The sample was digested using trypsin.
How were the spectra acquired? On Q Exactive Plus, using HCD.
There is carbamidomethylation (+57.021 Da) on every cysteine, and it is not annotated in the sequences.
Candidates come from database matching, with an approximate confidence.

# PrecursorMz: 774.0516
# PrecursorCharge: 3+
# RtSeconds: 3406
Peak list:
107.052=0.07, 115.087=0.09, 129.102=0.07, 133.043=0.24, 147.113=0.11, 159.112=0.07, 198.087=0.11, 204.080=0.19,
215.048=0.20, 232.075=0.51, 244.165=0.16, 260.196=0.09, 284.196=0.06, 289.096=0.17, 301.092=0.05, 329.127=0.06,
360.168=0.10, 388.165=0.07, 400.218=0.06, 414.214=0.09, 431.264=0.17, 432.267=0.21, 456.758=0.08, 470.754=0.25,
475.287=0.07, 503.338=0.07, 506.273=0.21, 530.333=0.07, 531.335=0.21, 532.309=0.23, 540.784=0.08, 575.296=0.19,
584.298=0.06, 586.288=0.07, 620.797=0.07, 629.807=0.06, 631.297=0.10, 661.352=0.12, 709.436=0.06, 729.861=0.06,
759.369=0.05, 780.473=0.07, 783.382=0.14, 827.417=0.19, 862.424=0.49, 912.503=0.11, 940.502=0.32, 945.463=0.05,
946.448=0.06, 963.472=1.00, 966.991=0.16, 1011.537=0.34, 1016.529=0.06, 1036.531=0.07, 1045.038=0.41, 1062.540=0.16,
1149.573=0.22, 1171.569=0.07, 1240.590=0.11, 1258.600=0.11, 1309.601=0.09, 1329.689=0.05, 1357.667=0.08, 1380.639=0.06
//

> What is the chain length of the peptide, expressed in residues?
22 residues.

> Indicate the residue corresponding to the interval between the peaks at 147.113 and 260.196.
Measured gap 113.083 versus residue mass 113.084: a match to leucine or isoleucine (L/I).

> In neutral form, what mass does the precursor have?
Using (m/z − 1.00728) × 3, the mass is 2319.133 Da.

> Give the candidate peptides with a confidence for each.
ACGVSRPVIACSVTSNEGSQLK
Certainty: confident, 99%

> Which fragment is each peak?
* 963.47 = y9+
* 232.08 = b2+
* 862.42 = y8+
* 1045.04 = y20++
* 1011.54 = b10+
* 940.50 = b9+
* 470.75 = b9++
* 133.04 = immonium C(cam)
* 532.31 = y5+
* 1149.57 = y11+
* 506.27 = b10++
* 827.42 = b8+
* 204.08 = a2+
* 289.10 = b3+
* 1062.54 = y10+
* 966.99 = y18++
* 661.35 = y6+
* 1258.60 = b12+
* 912.50 = a9+
* 147.11 = y1+
* 1240.59 = b12-H2O+
* 631.30 = b6+
* 360.17 = a4+
* 1309.60 = y12+
* 414.21 = b8++
* 260.20 = y2+
* 1357.67 = b13+
* 1171.57 = b11+
* 586.29 = b11++
* 475.29 = y4+
* 129.10 = y1-H2O+
* 620.80 = b12-H2O++
* 388.17 = b4+
* 1036.53 = y20-NH3++
* 946.45 = y9-NH3+
* 284.20 = internal-VIA
* 1380.64 = y13+
* 729.86 = b14++
* 1016.53 = y19++
* 629.81 = b12++
* 945.46 = y9-H2O+

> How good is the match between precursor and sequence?
Error in ppm: +0.8 (calculated m/z 774.0510).

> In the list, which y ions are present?
y1, y2, y4, y5, y6, y8, y9, y10, y11, y12, y13, y18, y19 and y20.

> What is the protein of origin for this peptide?
Ribosomal protein eL8/eL30/eS12/Gadd45 domain-containing protein (AXG93_2035s1750, A0A176VR40), residues 94 to 115.